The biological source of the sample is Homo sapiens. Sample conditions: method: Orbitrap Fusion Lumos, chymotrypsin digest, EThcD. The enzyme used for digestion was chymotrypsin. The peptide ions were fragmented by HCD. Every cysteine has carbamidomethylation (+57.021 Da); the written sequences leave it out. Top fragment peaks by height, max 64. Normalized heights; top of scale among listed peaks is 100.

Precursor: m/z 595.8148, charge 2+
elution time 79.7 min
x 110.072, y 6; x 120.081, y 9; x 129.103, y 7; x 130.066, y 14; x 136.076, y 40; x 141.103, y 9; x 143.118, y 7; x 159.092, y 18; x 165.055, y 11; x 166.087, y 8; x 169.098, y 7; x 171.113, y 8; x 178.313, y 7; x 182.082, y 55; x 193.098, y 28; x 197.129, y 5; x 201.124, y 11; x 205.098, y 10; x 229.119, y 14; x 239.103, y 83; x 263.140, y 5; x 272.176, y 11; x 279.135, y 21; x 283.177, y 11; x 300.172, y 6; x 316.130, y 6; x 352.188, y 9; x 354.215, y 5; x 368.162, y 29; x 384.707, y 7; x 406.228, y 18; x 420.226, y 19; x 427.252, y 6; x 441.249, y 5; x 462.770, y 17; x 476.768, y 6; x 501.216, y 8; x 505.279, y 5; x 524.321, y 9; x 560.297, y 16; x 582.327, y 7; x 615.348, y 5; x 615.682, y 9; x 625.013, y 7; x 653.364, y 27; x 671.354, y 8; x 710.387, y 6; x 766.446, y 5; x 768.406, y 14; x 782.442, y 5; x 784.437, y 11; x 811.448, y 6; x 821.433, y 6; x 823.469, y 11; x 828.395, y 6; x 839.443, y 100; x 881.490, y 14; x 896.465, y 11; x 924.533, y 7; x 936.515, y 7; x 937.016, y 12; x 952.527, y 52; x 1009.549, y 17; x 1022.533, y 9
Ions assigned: 182.082 -> y1; 239.103 -> y2; 352.188 -> y3; 1022.533 -> y9; 560.297 -> y10 2+; 169.098 -> b2; 354.215 -> b4; 524.321 -> b6; 653.364 -> b7; 839.443 -> b8; 420.226 -> b8 2+; 952.527 -> b9; 476.768 -> b9 2+; 1009.549 -> b10; 505.279 -> b10 2+; 821.433 -> b8-H2O; 141.103 -> a2; 811.448 -> a8; 924.533 -> a9; 143.118 -> internal GL-CO; 171.113 -> internal GL; 272.176 -> internal WI-CO; 283.177 -> internal PGK; 300.172 -> internal WI; 316.130 -> internal EW; 582.327 -> internal PGKGLE; 136.076 -> immonium Y; 159.092 -> immonium W
Plausible peptides:
  APGKGLEWIGY	firm
PTMs: none | Formula: C57H83N13O15 | Theoretical neutral mass: 1189.6132 Da | Matched intensity: 60% | Bond coverage: 8 of 10 | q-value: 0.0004 | Cleavage: one end was not made by the enzyme | Order not shown by the fragments: G3-K4, G5-L6